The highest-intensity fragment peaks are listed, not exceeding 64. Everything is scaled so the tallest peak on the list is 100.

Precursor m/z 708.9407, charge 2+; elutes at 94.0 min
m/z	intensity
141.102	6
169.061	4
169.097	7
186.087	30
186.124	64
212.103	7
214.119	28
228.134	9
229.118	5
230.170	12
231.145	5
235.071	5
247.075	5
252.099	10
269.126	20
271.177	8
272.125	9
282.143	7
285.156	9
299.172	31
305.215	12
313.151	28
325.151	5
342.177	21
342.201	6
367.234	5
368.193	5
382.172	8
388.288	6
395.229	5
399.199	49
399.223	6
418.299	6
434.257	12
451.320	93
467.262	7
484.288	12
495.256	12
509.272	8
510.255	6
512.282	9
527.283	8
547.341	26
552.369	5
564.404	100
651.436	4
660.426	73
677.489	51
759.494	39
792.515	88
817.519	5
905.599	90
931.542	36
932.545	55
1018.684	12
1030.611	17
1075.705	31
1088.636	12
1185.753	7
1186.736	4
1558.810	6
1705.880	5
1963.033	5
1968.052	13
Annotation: y2 at 564.404, y1 at 451.320, y5 at 905.599, y4 at 792.515, a2 at 186.124, y3 at 677.489, b4 at 399.199, y7 at 1075.705, int. QGI at 299.172, int. QG at 186.087, b2 at 214.119, b3 at 342.177, a5 at 484.288, b5-NH3 at 495.256, cleaved tag at 305.215, y6 at 1018.684, int. VQG at 285.156, b5 at 512.282, int. VQ at 228.134, b4-NH3 at 382.172, y8-H2O at 1185.753, int. IID at 342.201, int. GIID at 399.223, b3-NH3 at 325.151, int. ID at 229.118, y8-NH3 at 1186.736
Call: NVQGIIDILK[TMTpro] (0.99)
Molecular formula: C58[13C]7H114N14[15N]2O18
Monoisotopic mass: 1415.8673 Da
Precursor error: -0.3 ppm
Explained intensity: 61%
Bond coverage: 8 of 9
Protein match: Leucine-rich PPR motif-containing protein, mitochondrial (Lrpprc, Q5SGE0)
Residues: 453-462
Species: Rattus norvegicus
Stretches of unproven order: N1-V2

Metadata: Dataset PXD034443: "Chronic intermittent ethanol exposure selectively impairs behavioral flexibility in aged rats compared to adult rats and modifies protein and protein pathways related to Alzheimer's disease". Origin (species): Rattus norvegicus. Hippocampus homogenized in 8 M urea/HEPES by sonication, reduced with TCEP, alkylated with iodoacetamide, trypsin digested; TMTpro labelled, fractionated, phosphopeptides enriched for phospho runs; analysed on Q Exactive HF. Recorded for this sample: material: hippocampus; time: young adult (8 weeks old at start); tmt mix: ethanol gavage and water gavage rats; fraction: 5. Protein cleavage by trypsin. Run on Q Exactive HF.